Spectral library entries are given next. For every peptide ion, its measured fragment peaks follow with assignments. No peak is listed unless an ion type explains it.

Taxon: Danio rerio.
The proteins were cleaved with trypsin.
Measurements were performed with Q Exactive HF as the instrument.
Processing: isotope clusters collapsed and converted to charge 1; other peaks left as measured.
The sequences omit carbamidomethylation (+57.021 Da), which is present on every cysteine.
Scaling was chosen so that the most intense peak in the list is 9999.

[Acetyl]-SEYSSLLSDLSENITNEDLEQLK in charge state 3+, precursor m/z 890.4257
1089.544(9999) <y9>
422.155(3261) <b3>
1316.666(3069) <y11>
241.081(2566) <b2-H2O>
988.495(2558) <y8>
691.298(2237) <b6-H2O>
1532.734(1997) <y13>
745.417(1712) <y6>
874.441(1555) <y7>
517.291(1538) <y4>
509.187(1333) <b4>
578.210(1290) <b5-H2O>
259.093(1207) <b2>
630.384(1139) <y5>
316.151(821) <LSD internal>
Conf.: 0.99

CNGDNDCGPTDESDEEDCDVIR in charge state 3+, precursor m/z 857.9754
1237.499(9999) <y10>
906.400(8652) <y7>
777.360(7136) <y6>
1150.473(7050) <y9>
1035.443(4375) <y8>
288.204(4094) <y2>
662.327(3214) <y5>
676.202(2474) <b6>
876.227(2174) <b8-NH3>
387.271(2148) <y3>
245.077(1899) <DE internal>
502.300(1545) <y4>
447.131(1271) <b4>
332.106(1149) <b3>
893.254(993) <b8>
1017.438(975) <y8-H2O>
275.083(925) <b2>
1219.481(875) <y10-H2O>
217.082(775) <TD internal>
371.156(702) <GPTD internal>
Conf.: 0.99

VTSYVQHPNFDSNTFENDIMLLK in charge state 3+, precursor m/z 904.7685
975.520(9999) <y8>
201.124(9624) <b2>
1122.589(9313) <y9>
2512.172(8464) <y21>
1424.713(6067) <y12>
846.473(5692) <y7>
1223.617(5173) <y10>
815.398(4416) <b7>
270.145(3833) <b3-H2O>
504.325(2876) <y4>
260.198(2841) <y2>
1897.883(2765) <y16>
373.281(2749) <y3>
617.406(2694) <y5>
949.447(2588) <y16^2>
798.390(2219) <b7-NH3>
365.192(2015) <VQH internal>
474.196(1923) <PNFD internal>
Conf.: 0.99

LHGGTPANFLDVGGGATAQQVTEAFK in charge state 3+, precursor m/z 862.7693
1123.565(9999) <b11>
1021.536(8196) <y9>
1364.680(7289) <y14>
895.444(6559) <b9>
748.378(5016) <b8>
950.493(3639) <y8>
1122.583(3263) <y10>
1307.659(3108) <y13>
595.311(2273) <y5>
466.242(2107) <b5>
822.436(2044) <y7>
694.373(2002) <y6>
1222.613(1968) <b12>
1347.669(1738) <y14-NH3>
933.466(1413) <y8-NH3>
1250.633(1397) <y12>
294.182(1387) <y2>
201.124(1185) <VT internal>
251.151(1118) <b2>
1104.551(1028) <y10-H2O>
1578.770(949) <y16>
277.154(949) <y2-NH3>
1008.511(935) <b10>
283.141(910) <PAN internal>
228.135(845) <QV internal>
1111.570(798) <y22^2>
1131.543(753) <y23-NH3^2>
634.330(751) <b7>
365.220(743) <y3>
229.119(723) <LD internal>
Conf.: 0.99